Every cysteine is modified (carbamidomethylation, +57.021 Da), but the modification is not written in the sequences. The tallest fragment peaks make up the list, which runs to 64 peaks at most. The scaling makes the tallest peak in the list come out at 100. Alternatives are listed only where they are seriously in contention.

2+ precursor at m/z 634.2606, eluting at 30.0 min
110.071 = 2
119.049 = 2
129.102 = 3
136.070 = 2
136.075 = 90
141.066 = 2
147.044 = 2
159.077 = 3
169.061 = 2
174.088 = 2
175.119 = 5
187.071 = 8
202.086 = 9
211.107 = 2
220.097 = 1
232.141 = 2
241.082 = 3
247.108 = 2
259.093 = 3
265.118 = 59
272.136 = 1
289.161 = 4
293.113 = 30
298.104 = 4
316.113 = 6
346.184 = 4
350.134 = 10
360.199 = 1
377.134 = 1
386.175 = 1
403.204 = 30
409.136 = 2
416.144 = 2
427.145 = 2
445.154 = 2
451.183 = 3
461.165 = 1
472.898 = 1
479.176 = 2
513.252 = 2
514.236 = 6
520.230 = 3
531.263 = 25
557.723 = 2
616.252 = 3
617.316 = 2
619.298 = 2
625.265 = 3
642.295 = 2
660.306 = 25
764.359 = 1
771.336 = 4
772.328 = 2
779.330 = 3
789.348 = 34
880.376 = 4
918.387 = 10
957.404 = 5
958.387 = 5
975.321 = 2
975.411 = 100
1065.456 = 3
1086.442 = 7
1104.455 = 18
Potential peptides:
1. YEGEEEQGGGGR [confident]
PTMs: none | Calculated mass: 1266.5113 Da | Precursor error: -3.6 ppm | Explained intensity: 88% | Backbone bonds with an ion: 11 of 11 | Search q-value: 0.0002 | Measured neutral mass: 1266.507 Da | Cleavage: one end was not made by the enzyme | Residues whose order the peaks leave open: none
Interpreted peaks: 175.119 y1 +R | 232.141 y2 +G | 289.161 y3 +G | 346.184 y4 +G | 403.204 y5 +G | 531.263 y6 +Q | 660.306 y7 +E | 789.348 y8 +E | 918.387 y9 +E | 975.411 y10 +G | 1104.455 y11 +E | 293.113 b2 +YE | 350.134 b3 +G | 479.176 b4 +E | 272.136 y3-NH3 | 386.175 y5-NH3 | 514.236 y6-NH3 | 642.295 y7-H2O | 771.336 y8-H2O | 772.328 y8-NH3 | 451.183 y9-NH3++ | 957.404 y10-H2O | 958.387 y10-NH3 | 1086.442 y11-H2O | 461.165 b4-H2O | 265.118 a2 | 159.077 int. EG-CO | 169.061 int. EG-H2O | 187.071 int. EG | 241.082 int. EE-H2O | 259.093 int. EE | 298.104 int. EGE-H2O | 316.113 int. EGE | 445.154 int. EGEE | 136.075 immonium Y

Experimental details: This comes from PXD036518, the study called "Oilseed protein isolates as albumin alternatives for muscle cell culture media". The sample: organism: Brassica napus; material: rapeseed protein isolate; extract: alkaline extraction, acid precipitation, soluble at pH 7.2, ultrafiltration 3 kDa. The proteins had been digested by trypsin. Instrument: Orbitrap Exploris 480; fragmentation: HCD.